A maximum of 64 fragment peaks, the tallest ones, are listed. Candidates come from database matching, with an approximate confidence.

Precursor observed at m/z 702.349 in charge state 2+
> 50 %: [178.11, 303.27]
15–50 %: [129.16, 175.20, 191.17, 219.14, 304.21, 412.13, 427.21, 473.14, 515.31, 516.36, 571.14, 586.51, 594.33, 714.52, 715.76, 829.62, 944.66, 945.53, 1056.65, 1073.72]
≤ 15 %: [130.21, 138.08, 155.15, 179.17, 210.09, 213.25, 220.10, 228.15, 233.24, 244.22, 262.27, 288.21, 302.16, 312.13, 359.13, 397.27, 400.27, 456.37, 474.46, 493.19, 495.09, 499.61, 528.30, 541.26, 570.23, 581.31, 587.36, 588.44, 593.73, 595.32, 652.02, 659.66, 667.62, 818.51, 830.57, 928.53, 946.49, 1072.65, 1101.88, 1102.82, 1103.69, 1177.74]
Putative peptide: AFLQDDKAPDQR
ID confidence: near certain
Elemental formula: C60H94N18O21
Monoisotopic mass: 1402.6841 Da
Bond coverage: 9 of 11
From protein: DNA-directed RNA polymerase subunit beta (rpoB, Q9RVV9)
Residues: 35-46
Residues whose order the peaks leave open: A1-F2, P9-D10
Peak assignments: 175.20 -> y(1), 191.17 -> a(2), 219.14 -> b(2), 303.27 -> y(2), 400.27 -> y(3)-H2O, 515.31 -> y(4), 586.51 -> y(5), 587.36 -> y(5) 13C, 714.52 -> y(6), 818.51 -> b(7), 829.62 -> y(7), 830.57 -> y(7) 13C, 944.66 -> y(8), 945.53 -> y(8) 13C, 1072.65 -> y(9)

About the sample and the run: Peptides were generated by digestion with trypsin. These are HCD spectra. Expect fragment mass errors of up to 0.5 m/z.